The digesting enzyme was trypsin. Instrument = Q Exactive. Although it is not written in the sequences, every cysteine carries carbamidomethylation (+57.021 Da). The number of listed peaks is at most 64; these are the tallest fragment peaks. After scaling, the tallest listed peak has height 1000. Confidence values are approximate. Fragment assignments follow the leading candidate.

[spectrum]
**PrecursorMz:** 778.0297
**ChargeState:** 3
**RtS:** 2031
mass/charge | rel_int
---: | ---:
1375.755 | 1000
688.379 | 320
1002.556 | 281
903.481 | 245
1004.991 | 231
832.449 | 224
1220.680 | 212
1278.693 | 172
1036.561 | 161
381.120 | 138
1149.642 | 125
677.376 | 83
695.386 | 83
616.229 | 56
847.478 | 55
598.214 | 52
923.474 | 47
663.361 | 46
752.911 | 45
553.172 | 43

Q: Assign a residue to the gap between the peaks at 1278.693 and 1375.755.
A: The gap is 97.062, which matches proline (P), residue mass 97.053.

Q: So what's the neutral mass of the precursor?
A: With 1.00728 as the proton mass, (m/z − 1.00728) × 3 = 2331.067 Da.

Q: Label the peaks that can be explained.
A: 695.39 is y6, 832.45 is y7 +H, 903.48 is y8 +A, 1002.56 is y9 +V, 1278.69 is y11 +YI, 1375.76 is y12 +P, 688.38 is y12(2+), 752.91 is y13(2+) +E, 1004.99 is y19(2+), 381.12 is b3 +CYG, 553.17 is b5 +GD

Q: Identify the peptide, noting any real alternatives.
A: CYGGDSSTEPYIVAHNQLLAH
Chance of being right: 99%
Lower-ranked matches: none